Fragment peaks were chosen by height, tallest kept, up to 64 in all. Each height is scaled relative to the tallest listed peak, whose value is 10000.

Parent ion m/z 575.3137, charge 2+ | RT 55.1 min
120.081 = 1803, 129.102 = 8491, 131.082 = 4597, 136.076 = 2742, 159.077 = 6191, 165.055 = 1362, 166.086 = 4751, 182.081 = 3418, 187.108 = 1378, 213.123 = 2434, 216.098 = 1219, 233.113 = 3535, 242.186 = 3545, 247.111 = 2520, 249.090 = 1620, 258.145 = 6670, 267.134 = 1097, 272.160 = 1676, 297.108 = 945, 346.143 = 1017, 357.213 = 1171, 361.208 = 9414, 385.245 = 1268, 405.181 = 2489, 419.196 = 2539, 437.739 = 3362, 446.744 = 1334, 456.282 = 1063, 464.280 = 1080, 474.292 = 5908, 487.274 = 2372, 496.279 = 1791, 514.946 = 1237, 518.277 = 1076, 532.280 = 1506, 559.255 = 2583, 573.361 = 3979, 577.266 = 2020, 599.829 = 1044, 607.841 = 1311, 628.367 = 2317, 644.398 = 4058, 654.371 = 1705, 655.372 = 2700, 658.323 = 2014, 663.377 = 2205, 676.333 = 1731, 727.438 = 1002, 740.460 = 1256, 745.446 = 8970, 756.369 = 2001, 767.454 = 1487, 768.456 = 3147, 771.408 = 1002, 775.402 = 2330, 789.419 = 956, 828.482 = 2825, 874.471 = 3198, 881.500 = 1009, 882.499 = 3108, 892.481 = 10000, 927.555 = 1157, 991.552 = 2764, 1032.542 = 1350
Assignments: 233.113: y2, 361.208: y3, 474.292: y4, 573.361: y5, 644.398: y6, 745.446: y7, 892.481: y8, 446.744: y8++, 991.552: y9, 496.279: y9++, 159.077: b2, 258.145: b3, 405.181: b4, 577.266: b6, 676.333: b7, 789.419: b8, 1032.542: b10, 456.282: y4-H2O, 727.438: y7-H2O, 828.482: y8-CH4SO, 874.471: y8-H2O, 437.739: y8-H2O++, 927.555: y9-CH4SO, 464.280: y9-CH4SO++, 487.274: y9-H2O++, 559.255: b6-H2O, 658.323: b7-H2O, 771.408: b8-H2O, 131.082: a2, 242.186: int LK, 247.111: int VM(ox), 249.090: int M(ox)T, 272.160: int TAV, 357.213: int LKD, 385.245: int TAVL, 419.196: int AVM(ox)T
Assignment: SAVM(ox)TAVLKDV [99%]
Mods: oxidation on M4
Chemical formula: C49H88N12O17S
Calculated mass: 1148.6111 Da
Mass error: +1.5 ppm
Backbone bonds with an ion: 9 of 10
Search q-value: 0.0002
Protein: 3-ketoacyl-CoA thiolase, peroxisomal (ACAA1, P09110)
Neutral mass: 1148.613 Da

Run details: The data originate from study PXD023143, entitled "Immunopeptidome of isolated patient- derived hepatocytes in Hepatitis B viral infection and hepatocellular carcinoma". Biological source: Homo sapiens. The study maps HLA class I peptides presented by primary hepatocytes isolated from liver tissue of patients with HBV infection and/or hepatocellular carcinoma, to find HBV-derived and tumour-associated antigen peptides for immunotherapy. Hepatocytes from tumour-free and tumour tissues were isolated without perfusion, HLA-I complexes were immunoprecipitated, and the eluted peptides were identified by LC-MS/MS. Sample conditions: extract: HLA-I bound peptides (immunoprecipitation). Note that the peptides were measured with no protease digestion. How were the spectra acquired? On Orbitrap Fusion Lumos, using HCD.